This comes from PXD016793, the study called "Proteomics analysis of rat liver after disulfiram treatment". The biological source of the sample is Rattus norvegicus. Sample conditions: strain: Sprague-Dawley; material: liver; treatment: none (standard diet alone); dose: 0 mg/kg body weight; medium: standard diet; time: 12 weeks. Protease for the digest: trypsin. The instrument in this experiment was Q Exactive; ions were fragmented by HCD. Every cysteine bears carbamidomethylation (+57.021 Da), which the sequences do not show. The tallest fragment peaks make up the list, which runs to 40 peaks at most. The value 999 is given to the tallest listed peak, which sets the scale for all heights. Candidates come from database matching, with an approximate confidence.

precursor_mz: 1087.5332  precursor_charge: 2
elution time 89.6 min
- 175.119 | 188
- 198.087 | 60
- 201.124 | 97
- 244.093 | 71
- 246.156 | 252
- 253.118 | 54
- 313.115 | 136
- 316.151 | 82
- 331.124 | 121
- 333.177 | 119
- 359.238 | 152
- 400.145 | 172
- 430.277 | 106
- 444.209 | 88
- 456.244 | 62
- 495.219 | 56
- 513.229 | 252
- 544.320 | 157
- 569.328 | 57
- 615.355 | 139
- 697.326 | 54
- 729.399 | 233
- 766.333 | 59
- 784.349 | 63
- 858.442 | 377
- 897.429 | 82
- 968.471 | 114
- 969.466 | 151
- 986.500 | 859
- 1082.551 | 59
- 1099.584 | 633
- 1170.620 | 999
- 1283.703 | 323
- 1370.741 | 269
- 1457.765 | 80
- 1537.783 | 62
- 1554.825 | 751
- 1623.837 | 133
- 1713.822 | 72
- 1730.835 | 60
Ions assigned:
- y1, 175.119
- b2, 201.124
- DQ internal, 244.093
- y2, 246.156
- SDQ-H2O internal, 313.115
- b3, 316.151
- SDQ internal, 331.124
- y3, 359.238
- y4, 430.277
- b4, 444.209
- y5, 544.320
- y6, 615.355
- y7, 729.399
- y8, 858.442
- y9-NH3, 969.466
- y9, 986.500
- y10-NH3, 1082.551
- y10, 1099.584
- y11, 1170.620
- y12, 1283.703
- y13, 1370.741
- y14, 1457.765
- y16-NH3, 1713.822
- y16, 1730.835
Call: ISDQCP(+15.99)SSLAIQENANALAR
P(correct): 85%
Runners-up: none
PTMs: oxidation on P6 | Monoisotopic mass: 2173.0433 Da | Explained intensity: 73% | Backbone bonds with an ion: 17 of 19 | Protein match: Fructose-bisphosphate aldolase B (Aldob, P00884) | Neutral mass: 2173.052 Da | Order taken from the database: I1-S2, C5-P6